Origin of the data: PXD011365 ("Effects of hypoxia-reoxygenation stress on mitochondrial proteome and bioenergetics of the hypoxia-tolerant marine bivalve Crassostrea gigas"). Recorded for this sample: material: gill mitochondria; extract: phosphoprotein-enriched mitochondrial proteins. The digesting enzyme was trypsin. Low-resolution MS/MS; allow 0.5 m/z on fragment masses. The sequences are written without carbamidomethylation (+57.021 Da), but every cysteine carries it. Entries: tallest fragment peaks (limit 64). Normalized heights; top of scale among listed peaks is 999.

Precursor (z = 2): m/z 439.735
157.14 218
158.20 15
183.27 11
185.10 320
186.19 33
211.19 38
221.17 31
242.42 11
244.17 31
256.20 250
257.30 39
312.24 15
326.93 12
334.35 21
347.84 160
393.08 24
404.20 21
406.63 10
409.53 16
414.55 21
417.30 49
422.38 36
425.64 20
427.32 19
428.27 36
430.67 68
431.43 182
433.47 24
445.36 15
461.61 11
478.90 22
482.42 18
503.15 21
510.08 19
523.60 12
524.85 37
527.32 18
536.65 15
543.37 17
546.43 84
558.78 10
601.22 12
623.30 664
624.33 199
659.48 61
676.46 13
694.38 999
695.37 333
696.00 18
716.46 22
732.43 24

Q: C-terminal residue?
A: Residue: lysine (K).

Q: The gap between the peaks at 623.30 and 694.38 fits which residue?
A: They sit 71.08 apart, and that matches alanine (A) (residue mass 71.04).

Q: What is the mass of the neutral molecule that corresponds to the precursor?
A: It is 877.455 Da, since (m/z − 1.00728) × 2 gives that value.

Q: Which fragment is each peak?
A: y6 (694.38) | y5 (623.30) | y6 M+1 (695.37) | b2 (185.10) | b3 (256.20) | a2 (157.14) | y5 M+1 (624.33) | y6(2+) (347.84) | b7 (732.43) | y7(2+) (404.20)

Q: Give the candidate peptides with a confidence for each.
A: ALAPSYEK
Reliability: secure

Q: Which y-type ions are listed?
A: y5, y6 and y7.